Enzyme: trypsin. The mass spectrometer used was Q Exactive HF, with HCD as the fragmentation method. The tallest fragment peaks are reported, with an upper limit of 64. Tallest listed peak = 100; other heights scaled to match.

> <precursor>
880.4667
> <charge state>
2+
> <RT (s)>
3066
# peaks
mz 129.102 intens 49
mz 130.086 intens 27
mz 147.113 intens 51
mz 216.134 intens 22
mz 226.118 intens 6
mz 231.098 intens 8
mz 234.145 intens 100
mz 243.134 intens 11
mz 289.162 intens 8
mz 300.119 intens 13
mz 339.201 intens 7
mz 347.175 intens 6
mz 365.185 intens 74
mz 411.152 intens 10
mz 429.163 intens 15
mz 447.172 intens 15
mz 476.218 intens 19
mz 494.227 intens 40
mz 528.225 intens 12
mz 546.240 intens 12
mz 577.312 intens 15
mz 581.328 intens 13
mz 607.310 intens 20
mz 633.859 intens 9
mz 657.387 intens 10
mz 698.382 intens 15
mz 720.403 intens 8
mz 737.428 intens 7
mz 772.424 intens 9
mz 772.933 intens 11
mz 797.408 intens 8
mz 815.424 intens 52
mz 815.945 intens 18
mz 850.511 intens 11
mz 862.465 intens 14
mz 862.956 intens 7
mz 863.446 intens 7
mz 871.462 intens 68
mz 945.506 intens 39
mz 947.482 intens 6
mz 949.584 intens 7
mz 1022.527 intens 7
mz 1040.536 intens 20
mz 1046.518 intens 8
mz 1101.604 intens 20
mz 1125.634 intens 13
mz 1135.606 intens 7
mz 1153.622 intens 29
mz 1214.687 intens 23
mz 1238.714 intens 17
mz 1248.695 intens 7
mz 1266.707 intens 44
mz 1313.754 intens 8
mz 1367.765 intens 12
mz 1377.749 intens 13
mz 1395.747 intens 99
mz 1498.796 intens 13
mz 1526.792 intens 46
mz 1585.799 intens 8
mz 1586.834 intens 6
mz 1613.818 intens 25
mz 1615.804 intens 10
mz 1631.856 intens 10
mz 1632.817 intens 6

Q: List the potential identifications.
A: ESTEVLRPQLLEMSK, confident

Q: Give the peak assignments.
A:
- y(1)-H2O, 129.102
- y(1)-NH3, 130.086
- y(1), 147.113
- y(2)-H2O, 216.134
- internal PQ, 226.118
- internal TE, 231.098
- y(2), 234.145
- internal LE, 243.134
- b(3)-H2O, 300.119
- internal PQL, 339.201
- y(3)-H2O, 347.175
- y(3), 365.185
- b(4)-H2O, 429.163
- b(4), 447.172
- y(4)-H2O, 476.218
- y(4), 494.227
- b(5)-H2O, 528.225
- b(5), 546.240
- b(10)(2+), 577.312
- internal PQLLE, 581.328
- y(5), 607.310
- b(11)(2+), 633.859
- y(11)(2+), 657.387
- b(12)(2+), 698.382
- y(6), 720.403
- y(13)(2+), 772.424
- b(7)-H2O, 797.408
- b(7), 815.424
- y(14)(2+), 815.945
- prec-H2O(2+), 871.462
- y(8), 945.506
- b(9)-H2O, 1022.527
- b(9), 1040.536
- y(9), 1101.604
- b(10)-H2O, 1135.606
- b(10), 1153.622
- y(10), 1214.687
- a(11), 1238.714
- b(11)-H2O, 1248.695
- b(11), 1266.707
- y(11), 1313.754
- b(12)-H2O, 1377.749
- b(12), 1395.747
- a(13), 1498.796
- b(13), 1526.792
- b(14), 1613.818

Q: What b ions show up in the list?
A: b4, b5, b7, b9, b10, b11, b12, b13 and b14.

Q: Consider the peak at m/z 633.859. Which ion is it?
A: The peak at m/z 633.859 is the ion b(11)(2+), which here means the first 11 residues (ESTEVLRPQLL), charge 2+.